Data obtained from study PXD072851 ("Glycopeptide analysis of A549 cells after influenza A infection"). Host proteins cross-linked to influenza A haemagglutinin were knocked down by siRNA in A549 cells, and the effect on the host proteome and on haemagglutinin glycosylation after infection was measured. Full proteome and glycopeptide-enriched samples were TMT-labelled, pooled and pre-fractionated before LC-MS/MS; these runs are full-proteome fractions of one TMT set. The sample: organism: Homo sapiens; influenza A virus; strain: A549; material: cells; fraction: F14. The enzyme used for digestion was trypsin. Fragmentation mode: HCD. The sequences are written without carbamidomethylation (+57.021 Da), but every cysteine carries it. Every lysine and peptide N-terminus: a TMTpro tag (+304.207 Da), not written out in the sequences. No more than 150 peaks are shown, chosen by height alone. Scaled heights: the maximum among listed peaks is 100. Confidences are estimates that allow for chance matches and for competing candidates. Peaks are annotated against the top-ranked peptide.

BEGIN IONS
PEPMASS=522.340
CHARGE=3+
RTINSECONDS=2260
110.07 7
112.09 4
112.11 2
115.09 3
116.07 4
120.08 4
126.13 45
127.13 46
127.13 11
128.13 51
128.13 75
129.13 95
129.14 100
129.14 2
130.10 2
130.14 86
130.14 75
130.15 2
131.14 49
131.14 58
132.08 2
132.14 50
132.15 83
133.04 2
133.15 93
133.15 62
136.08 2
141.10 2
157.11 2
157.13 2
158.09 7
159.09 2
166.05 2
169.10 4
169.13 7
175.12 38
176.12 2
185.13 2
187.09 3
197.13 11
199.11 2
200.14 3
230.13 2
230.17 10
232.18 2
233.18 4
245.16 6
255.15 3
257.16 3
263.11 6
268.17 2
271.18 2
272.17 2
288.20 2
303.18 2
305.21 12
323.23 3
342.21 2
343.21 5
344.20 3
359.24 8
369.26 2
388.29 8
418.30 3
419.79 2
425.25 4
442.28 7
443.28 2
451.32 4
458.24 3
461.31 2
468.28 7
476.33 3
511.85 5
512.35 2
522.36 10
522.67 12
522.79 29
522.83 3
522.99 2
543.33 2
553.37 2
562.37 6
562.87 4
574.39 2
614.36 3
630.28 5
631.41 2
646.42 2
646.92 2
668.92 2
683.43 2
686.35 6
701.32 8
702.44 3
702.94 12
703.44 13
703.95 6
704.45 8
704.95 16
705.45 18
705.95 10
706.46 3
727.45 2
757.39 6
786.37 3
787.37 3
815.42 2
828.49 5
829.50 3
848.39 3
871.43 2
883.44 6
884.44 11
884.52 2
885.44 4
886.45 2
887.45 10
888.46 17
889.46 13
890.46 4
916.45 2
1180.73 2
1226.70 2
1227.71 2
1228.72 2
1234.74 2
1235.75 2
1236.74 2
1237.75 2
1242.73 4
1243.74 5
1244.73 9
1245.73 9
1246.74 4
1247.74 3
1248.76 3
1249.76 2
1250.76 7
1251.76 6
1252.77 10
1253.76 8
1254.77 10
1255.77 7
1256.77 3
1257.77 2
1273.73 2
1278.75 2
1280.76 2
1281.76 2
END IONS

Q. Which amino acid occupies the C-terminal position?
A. Arginine, R.

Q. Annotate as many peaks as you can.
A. Imm-R-NH3 = 112.09 | tag reporter = 126.13 | tag reporter = 127.13 | tag reporter = 127.13 | tag reporter = 128.13 | tag reporter = 128.13 | tag reporter = 129.13 | tag reporter = 129.14 | tag reporter = 129.14 | tag reporter = 130.14 | tag reporter = 130.14 | tag reporter = 130.15 | tag reporter = 131.14 | tag reporter = 131.14 | tag reporter = 132.14 | tag reporter = 132.15 | tag reporter = 133.15 | tag reporter = 133.15 | y1-H2O = 157.11 | y1-NH3 = 158.09 | y1 = 175.12 | y1 13C = 176.12 | y2-NH3 = 257.16 | tag ion = 305.21 | b1++ = 369.26 | b2++ = 419.79 | y4-NH3 = 425.25 | y4 = 442.28 | y4 13C = 443.28 | b3++ = 476.33 | b4++ = 511.85 | b4++ 13C = 512.35 | y5 = 543.33 | b5-H2O++ = 553.37 | b5++ = 562.37 | b5++ 13C = 562.87 | y6 = 614.36 | b7++ = 646.42 | b7++ 13C = 646.92 | y7 = 727.45 | y8 = 828.49 | y8 13C = 829.50

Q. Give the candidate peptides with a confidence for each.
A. KTLATPAVR
P(correct): 99%
Next best: n/a

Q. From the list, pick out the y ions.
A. y1, y4, y5, y6, y7 and y8.

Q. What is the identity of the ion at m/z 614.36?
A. Peak m/z 614.36 -> y6: the last 6 residues (ATPAVR), charge 1+.